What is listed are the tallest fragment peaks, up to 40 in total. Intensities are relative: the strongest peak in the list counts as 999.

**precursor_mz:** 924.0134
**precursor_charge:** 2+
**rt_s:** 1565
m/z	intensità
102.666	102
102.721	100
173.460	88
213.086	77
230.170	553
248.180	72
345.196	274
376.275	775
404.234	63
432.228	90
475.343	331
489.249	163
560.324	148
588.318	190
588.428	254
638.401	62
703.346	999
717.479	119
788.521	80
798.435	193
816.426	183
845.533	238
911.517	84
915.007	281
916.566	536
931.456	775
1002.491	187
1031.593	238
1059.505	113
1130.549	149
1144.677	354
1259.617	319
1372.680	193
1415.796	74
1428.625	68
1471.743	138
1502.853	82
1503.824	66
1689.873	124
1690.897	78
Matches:
#1 [+229.1629]-DSGVDIDAGAELVK[+229.1629] - 99%
PTMs: a TMT 6/10/11-plex tag on the N-terminus and a TMT 6/10/11-plex tag on K14; Theoretical neutral mass: 1846.0090 Da; Cleavages seen: 13 of 13; Residues the ladder does not order: none
Ions assigned:
703.346,b5
931.456,b7
376.275,y1
230.170,tag ion
916.566,y7
1144.677,y9
475.343,y2
915.007,precursor-H2O++
345.196,b1
588.428,y3
1031.593,y8
845.533,y6
1372.680,b12
588.318,b4
1002.491,b8
816.426,b6
489.249,b3
1130.549,b10
560.324,a4
1471.743,b13
717.479,y4
1059.505,b9
432.228,b2
1415.796,y12
404.234,a2

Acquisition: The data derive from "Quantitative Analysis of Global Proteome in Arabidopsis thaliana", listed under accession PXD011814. Sample origin: Arabidopsis thaliana. Sample conditions: material: seedling. Digest: trypsin. The spectra come from Q Exactive, and fragmentation was by HCD.